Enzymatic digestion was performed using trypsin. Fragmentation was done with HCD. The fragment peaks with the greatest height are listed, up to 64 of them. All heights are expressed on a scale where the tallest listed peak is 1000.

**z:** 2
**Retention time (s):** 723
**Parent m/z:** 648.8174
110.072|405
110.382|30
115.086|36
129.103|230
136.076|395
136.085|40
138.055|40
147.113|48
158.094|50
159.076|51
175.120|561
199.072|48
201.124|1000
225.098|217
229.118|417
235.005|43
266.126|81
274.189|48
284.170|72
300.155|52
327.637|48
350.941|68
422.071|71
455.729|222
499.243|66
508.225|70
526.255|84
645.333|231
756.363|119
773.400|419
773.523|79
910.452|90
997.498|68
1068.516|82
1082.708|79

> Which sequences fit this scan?
DLASHQNQLDR
Conf.: very high

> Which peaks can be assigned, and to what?
imm. H (110.07), y(1)-NH3 (158.09), AS internal (159.08), y(1) (175.12), a(2) (201.12), SH internal (225.10), b(2) (229.12), HQ internal (266.13), b(3) (300.16), y(7)²⁺ (455.73), y(8)²⁺ (499.24), HQNQ internal (508.23), y(9)-NH3²⁺ (526.26), y(5) (645.33), y(6)-NH3 (756.36), y(6) (773.40), y(7) (910.45), y(8) (997.50), y(9) (1068.52)

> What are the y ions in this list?
y1, y5, y6, y7, y8 and y9.